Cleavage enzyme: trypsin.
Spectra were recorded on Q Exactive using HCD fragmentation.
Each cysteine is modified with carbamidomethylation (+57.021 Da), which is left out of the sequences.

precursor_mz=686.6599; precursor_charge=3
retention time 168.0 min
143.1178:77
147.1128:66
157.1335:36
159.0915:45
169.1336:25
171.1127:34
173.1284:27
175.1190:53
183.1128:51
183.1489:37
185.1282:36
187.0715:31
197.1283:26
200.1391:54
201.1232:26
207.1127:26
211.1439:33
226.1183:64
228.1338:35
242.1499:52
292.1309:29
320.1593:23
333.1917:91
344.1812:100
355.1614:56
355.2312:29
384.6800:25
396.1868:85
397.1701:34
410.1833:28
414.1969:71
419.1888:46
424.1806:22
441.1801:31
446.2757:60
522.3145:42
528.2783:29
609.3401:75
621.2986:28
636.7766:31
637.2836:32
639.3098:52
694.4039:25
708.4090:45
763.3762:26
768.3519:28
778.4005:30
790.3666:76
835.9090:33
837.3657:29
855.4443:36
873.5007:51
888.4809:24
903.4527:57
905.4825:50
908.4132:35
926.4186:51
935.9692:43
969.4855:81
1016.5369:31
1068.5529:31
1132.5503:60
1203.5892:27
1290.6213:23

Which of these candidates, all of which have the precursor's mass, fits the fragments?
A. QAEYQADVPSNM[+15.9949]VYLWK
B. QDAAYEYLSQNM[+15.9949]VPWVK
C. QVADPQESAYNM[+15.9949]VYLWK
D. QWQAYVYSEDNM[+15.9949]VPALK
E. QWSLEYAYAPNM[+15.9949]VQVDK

Answer: C
Match counts for b and y ions: 7 for A, 1 for B, 15 for C, 2 for D and 1 for E.

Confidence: 99%
Fragment assignments: y2 (333.1917), b4-H2O (396.1868), y7 (969.4855), internal-VA-CO (143.1178), y4 (609.3401), b4 (414.1969), y1 (147.1128), internal-PQ (226.1183), y8 (1132.5503), y3 (446.2757), internal-PQE (355.1614), a2 (200.1391), b6 (639.3098), b9 (926.4186), y7-CH4SO (905.4825), imm W (159.0915), y5 (708.4090), y6 (855.4443), b2 (228.1338), b9-H2O (908.4132), internal-VA (171.1127), b4-NH3 (397.1701), internal-AD (187.0715), y8-CH4SO (1068.5529), b8-H2O (837.3657), b6-H2O (621.2986), b7 (768.3519), y9 (1203.5892), y10 (1290.6213)